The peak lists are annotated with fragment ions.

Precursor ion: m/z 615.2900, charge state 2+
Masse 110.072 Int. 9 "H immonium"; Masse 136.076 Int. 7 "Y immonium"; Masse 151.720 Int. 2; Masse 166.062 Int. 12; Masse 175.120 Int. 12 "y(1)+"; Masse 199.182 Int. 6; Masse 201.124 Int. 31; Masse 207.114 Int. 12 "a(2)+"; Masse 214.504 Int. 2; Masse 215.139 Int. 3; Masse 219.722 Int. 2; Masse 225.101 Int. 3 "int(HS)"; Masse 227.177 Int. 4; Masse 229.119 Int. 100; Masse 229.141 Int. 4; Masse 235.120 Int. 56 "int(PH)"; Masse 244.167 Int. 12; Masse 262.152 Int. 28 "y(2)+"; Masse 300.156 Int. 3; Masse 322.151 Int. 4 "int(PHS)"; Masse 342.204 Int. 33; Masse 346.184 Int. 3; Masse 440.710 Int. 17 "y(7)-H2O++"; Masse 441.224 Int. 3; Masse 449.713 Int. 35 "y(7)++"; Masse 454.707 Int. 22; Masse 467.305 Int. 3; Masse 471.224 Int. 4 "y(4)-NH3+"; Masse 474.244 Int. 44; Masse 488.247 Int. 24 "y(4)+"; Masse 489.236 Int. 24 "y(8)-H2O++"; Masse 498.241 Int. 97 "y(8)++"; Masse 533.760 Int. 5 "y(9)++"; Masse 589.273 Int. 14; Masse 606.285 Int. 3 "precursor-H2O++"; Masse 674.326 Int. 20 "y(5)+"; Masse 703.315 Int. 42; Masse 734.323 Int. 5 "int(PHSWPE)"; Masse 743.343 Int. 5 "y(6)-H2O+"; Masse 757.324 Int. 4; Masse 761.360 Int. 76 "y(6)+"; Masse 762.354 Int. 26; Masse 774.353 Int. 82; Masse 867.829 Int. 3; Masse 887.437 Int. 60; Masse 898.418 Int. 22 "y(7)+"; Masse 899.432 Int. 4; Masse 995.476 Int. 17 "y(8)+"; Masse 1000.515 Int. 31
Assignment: YAPHSWPESR (high)
Chemical formula: C56H76N16O16; Intensity explained: 47%; Neutral mass: 1228.565 Da; Stretches of unproven order: P7-E8

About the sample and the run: This one is from Homo sapiens. Proteins were proteolysed with trypsin. The experiment used HCD for fragmentation.